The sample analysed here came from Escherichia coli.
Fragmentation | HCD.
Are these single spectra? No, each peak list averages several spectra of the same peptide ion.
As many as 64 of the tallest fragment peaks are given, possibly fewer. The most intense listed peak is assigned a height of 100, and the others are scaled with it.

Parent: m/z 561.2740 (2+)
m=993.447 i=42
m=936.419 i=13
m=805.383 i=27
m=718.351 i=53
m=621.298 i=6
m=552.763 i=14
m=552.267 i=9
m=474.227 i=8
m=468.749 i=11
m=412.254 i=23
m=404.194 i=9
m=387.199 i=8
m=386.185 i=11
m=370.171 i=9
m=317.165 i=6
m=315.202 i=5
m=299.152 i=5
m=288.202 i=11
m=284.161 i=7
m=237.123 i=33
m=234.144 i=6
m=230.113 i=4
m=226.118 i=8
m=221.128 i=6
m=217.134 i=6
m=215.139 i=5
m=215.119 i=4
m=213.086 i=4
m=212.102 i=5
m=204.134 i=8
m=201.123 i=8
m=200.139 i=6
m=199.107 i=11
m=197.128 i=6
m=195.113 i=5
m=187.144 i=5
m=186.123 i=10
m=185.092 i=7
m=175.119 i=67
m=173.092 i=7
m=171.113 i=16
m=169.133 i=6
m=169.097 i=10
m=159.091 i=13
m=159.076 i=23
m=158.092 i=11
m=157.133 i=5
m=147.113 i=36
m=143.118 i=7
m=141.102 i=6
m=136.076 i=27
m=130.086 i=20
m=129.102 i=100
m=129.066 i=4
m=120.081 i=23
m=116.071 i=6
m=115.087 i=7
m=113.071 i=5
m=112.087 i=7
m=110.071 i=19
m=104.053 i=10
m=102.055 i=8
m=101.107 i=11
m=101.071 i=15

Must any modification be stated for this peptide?
Nope.

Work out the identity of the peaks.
[(175.119, "y1"), (387.199, "y3"), (474.227, "y4"), (621.298, "y5"), (718.351, "y6"), (805.383, "y7"), (936.419, "y8"), (993.447, "y9"), (186.123, "b2"), (317.165, "b3"), (404.194, "b4"), (158.092, "y1-17"), (370.171, "y3-17"), (169.097, "b2-17"), (299.152, "b3-18"), (386.185, "b4-18"), (101.107, "a1"), (552.267, "p-18^2+"), (552.763, "p-17^2+"), (185.092, "int. SP"), (213.086, "int. PD"), (104.053, "immonium M"), (112.087, "immonium R-17"), (120.081, "immonium F")]

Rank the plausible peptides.
KGMSPFSPDR
Match probability: 0.99
Lower-ranked matches: none